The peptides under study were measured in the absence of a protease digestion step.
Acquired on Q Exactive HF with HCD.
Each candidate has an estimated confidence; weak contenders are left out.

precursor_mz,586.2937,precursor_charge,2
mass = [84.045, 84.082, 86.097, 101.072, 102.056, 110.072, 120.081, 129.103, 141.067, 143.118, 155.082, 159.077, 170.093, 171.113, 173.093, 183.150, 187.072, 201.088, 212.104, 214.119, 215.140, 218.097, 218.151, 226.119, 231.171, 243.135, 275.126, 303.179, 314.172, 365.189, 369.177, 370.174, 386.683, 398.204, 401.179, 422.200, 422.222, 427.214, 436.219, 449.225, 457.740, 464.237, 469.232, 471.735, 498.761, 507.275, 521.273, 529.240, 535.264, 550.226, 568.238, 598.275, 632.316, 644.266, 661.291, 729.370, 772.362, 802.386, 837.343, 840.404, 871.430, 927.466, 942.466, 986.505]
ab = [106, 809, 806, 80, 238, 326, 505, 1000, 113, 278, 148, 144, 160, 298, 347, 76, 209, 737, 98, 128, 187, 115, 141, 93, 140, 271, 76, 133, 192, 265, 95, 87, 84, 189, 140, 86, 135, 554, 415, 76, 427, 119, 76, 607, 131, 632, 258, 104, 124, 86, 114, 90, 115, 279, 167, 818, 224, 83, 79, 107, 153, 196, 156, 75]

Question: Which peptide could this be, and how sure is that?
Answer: AEIEPPHHEL (confidence 0.99)

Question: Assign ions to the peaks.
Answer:
84.045 immonium E-H2O
86.097 immonium L/I
102.056 immonium E
110.072 immonium H
173.093 a2
201.088 b2
243.135 y2-H2O
314.172 b3
365.189 y6++
398.204 y3
469.232 internal EIEP
535.264 y4
598.275 internal PPHHE
632.316 y5
729.370 y6
840.404 y7-H2O

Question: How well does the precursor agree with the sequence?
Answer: The calculated m/z is 586.2907, so the error is +5.0 ppm.